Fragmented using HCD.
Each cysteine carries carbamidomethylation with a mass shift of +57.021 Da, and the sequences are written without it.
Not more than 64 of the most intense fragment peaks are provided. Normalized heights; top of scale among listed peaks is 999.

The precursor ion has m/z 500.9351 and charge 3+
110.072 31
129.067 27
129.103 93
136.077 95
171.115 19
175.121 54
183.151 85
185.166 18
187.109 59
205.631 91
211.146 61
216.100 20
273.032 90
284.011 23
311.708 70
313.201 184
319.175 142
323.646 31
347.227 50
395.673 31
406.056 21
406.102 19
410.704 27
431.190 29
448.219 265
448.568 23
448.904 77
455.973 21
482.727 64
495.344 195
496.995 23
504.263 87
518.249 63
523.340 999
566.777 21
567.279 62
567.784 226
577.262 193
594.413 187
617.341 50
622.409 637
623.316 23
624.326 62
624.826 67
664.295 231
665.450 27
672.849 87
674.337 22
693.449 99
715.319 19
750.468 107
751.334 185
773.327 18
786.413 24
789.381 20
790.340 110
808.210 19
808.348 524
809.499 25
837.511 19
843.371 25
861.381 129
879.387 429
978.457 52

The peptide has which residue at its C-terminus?
R = arginine.

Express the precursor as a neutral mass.
Using (m/z − 1.00728) × 3, the mass is 1499.783 Da.

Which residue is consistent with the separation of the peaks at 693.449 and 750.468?
A residue mass of 57.021, that of glycine (G), matches the observed gap of 57.019.

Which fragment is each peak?
- 175.121: y1
- 319.175: y3
- 448.219: y4
- 577.262: y5
- 664.295: y6
- 751.334: y7
- 808.348: y8
- 879.387: y9
- 978.457: y10
- 672.849: y14^2
- 448.904: y14^3
- 313.201: b3
- 205.631: b4^2
- 523.340: b5
- 622.409: b6
- 311.708: b6^2
- 693.449: b7
- 347.227: b7^2
- 750.468: b8
- 431.190: y4-NH3
- 216.100: y4-NH3^2
- 323.646: y6-H2O^2
- 790.340: y8-H2O
- 395.673: y8-H2O^2
- 861.381: y9-H2O
- 495.344: a5
- 594.413: a6
- 665.450: a7
- 129.067: AG internal
- 171.115: VA internal
- 183.151: PL-CO internal
- 211.146: PL internal

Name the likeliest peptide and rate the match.
RGVPLVAGSSEEGSR
P(correct): 0.99